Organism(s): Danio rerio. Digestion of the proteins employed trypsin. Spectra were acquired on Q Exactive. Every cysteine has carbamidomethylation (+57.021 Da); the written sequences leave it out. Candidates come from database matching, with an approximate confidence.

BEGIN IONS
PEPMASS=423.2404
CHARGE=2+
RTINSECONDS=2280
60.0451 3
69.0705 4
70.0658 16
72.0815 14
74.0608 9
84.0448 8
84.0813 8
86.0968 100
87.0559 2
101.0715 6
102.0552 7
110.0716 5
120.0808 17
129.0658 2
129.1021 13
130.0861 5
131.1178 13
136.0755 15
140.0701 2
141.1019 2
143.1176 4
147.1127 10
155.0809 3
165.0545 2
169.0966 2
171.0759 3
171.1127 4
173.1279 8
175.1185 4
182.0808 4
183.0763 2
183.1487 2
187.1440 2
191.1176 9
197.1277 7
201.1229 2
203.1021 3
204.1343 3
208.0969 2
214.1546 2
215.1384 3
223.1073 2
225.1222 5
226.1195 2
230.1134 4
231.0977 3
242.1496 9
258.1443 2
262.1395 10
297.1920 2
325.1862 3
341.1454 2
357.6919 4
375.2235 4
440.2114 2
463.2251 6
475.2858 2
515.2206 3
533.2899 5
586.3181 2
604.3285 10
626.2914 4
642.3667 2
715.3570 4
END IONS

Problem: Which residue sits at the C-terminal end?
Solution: Lysine, written K.

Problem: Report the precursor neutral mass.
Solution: With 1.00728 as the proton mass, (m/z − 1.00728) × 2 = 844.466 Da.

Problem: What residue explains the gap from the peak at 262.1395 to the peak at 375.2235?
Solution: Observed 113.0840, residue mass 113.0841, matched to leucine or isoleucine (L/I).

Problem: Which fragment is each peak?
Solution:
  74.0608 Imm-T
  84.0448 Imm-Q-NH3
  84.0813 Imm-K-NH3
  86.0968 Imm-L/I
  101.0715 Imm-Q
  129.0658 internal-AG
  129.1021 y1-H2O
  130.0861 y1-NH3
  147.1127 y1
  187.1440 internal-TI-CO
  197.1277 internal-TI-H2O
  214.1546 a2
  215.1384 internal-TI
  225.1222 b2-NH3
  230.1134 internal-AGT
  242.1496 b2
  258.1443 y5-H2O^2+
  262.1395 y2
  357.6919 y7-H2O^2+
  375.2235 y3
  533.2899 y5
  586.3181 y6-H2O
  604.3285 y6
  715.3570 y7-NH3

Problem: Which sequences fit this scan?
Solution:
1. IQAGTIDK: 98%

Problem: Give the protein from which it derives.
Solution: Lumican (lum, Q6IQQ7), residues 111 to 118.

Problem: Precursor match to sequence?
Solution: The error is +1.0 ppm relative to the theoretical m/z of 423.2400.

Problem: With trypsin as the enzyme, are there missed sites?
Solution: The peptide contains none.

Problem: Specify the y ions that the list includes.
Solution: y1, y2, y3, y5 and y6.